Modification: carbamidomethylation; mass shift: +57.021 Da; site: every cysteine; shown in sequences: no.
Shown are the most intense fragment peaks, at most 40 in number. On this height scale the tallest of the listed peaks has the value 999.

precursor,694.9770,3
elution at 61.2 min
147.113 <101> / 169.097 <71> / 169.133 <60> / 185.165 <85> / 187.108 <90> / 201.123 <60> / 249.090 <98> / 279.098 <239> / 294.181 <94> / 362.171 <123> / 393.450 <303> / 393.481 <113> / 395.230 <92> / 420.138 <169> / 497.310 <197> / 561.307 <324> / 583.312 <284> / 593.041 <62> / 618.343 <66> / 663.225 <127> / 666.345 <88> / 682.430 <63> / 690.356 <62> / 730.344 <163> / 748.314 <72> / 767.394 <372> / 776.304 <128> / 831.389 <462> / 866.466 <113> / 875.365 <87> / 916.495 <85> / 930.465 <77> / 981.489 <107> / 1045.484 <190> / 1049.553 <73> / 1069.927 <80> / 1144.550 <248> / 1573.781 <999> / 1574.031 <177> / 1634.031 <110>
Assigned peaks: 831.389 y7; 767.394 y7-CH4SO; 583.312 y5; 1144.550 y10-CH4SO; 1045.484 y9; 420.138 int CCV; 730.344 y6; 776.304 b7; 663.225 b6; 866.466 y8-CH4SO; 981.489 y9-CH4SO; 147.113 y1; 294.181 y2; 395.230 y3; 666.345 y6-CH4SO; 875.365 b8; 930.465 y8; 748.314 a7
Leading candidate: GADCCVLVYDVTM(ox)TSTFK [high]
Modifications: oxidation on M13; Bonds covered: 11 of 17; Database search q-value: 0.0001; From protein: Putative rab9 and (G4V6R4); Position in protein: 80-97; Order not fixed by the main ion series: G1-V6, T14-S15

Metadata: Taxon: Schistosoma mansoni. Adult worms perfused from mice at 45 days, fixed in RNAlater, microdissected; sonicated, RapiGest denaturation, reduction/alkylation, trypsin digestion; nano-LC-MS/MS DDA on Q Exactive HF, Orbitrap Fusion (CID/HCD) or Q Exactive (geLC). Conditions of this sample: material: esophageal fragment; time: adult, 45 days after mouse infection. Protein digestion was performed with trypsin.